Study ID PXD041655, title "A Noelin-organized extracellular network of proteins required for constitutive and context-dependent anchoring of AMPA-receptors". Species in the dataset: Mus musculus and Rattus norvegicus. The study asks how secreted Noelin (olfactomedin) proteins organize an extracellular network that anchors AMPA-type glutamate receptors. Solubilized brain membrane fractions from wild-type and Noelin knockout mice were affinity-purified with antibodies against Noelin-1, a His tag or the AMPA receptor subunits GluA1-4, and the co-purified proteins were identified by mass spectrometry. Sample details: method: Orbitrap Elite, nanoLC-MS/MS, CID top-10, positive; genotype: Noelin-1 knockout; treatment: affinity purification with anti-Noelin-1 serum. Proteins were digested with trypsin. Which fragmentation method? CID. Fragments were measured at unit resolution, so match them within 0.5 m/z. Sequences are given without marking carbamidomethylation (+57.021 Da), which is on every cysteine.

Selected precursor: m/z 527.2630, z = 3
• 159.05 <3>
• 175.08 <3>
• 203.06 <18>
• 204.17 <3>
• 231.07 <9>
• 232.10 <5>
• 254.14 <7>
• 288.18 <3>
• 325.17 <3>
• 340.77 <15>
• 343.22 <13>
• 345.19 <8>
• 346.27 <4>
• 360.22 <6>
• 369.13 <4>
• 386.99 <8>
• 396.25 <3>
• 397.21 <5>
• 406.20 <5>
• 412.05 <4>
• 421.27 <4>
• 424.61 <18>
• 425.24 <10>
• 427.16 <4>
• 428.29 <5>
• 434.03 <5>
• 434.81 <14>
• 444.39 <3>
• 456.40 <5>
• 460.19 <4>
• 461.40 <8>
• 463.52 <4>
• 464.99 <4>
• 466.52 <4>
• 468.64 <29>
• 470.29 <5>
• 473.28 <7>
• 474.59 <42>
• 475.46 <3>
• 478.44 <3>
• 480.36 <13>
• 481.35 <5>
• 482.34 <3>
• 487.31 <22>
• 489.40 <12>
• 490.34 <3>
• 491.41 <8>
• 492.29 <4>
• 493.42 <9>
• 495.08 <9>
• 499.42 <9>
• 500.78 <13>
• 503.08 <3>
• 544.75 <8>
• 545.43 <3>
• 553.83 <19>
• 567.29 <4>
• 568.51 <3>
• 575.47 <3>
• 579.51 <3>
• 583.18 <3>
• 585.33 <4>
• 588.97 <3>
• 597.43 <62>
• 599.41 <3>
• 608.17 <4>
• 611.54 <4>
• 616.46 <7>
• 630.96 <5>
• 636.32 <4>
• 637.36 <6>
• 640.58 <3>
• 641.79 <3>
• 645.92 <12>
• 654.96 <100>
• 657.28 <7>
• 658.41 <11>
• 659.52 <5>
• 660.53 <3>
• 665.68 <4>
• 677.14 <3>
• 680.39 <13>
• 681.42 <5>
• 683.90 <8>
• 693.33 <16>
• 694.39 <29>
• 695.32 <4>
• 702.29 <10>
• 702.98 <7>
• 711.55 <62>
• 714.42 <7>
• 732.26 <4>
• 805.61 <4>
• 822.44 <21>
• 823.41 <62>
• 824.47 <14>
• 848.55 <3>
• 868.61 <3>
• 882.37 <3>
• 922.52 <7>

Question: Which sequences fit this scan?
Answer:
  GTLDSEEPAPLTHGR 99%

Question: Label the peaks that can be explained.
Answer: 159.05 -> b2; 175.08 -> y1; 340.77 -> y6++; 424.61 -> y8++; 470.29 -> y4; 474.59 -> y13+++; 480.36 -> y9-H2O++; 489.40 -> y9++; 499.42 -> b10++; 553.83 -> y10++; 597.43 -> y11++; 645.92 -> y12-H2O++; 654.96 -> y12++; 680.39 -> y6; 681.42 -> y6 13C; 694.39 -> b14-H2O++; 711.55 -> y13++; 732.26 -> b7; 848.55 -> y8

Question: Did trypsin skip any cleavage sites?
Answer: Count: 0.

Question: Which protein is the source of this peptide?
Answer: Inhibitory synaptic factor 2A (Insyn2a, Q3USH1, Mus musculus), residues 232 to 246.

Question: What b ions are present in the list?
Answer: b2, b7 and b10.

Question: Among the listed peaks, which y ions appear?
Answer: y1, y4, y6, y8, y9, y10, y11, y12 and y13.